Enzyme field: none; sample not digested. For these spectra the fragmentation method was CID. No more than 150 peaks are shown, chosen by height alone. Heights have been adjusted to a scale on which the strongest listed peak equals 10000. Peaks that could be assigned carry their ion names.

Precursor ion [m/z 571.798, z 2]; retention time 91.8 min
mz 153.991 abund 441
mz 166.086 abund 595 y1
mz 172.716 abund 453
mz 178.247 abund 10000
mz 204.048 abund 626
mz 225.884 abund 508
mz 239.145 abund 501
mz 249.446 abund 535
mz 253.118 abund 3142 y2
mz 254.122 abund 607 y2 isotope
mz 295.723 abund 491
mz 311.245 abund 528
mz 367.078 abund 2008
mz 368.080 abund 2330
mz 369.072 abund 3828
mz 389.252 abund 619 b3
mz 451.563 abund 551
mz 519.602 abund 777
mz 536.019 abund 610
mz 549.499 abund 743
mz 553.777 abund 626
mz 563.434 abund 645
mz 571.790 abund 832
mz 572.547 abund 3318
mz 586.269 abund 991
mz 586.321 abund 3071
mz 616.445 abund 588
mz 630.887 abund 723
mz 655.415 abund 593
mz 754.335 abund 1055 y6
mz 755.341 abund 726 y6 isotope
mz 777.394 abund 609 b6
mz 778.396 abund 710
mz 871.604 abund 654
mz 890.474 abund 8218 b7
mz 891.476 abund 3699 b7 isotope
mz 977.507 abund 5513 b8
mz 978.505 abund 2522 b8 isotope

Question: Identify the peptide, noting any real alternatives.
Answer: {"KIFSDWLSF": "99%"}

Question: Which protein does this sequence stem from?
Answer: Zinc finger protein 596 (ZNF596, Q8TC21), residues 146 to 154.

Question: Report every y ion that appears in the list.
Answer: y1, y2 and y6.

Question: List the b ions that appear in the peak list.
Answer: b3, b6, b7 and b8.